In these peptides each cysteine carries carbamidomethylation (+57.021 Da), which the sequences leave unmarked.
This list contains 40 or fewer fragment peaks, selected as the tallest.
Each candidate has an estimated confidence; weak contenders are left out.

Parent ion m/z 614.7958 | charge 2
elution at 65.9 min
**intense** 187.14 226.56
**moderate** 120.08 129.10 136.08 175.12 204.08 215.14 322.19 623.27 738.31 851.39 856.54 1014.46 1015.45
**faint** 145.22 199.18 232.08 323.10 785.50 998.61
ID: TLYIDADDFR
Probability: 0.99
Mods: none
Elemental formula: C55H81N13O19
Theoretical neutral mass: 1227.5772 Da
Precursor mass error: -0.1 ppm
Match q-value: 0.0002
Observed mass: 1227.577 Da
Order not fixed by the main ion series: T1-L2, A6-D8
Peaks accounted for: 175.12 is y1+, 322.19 is y2+, 623.27 is y5+, 738.31 is y6+, 851.39 is y7+, 1014.46 is y8+, 215.14 is b2+, 187.14 is a2+, 120.08 is imm. F, 136.08 is imm. Y

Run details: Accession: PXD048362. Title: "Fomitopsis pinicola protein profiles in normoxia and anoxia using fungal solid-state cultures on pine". Species: Fomitopsis pinicola. Peptides were generated by digestion with trypsin. The mass spectrometer was Orbitrap Exploris 480.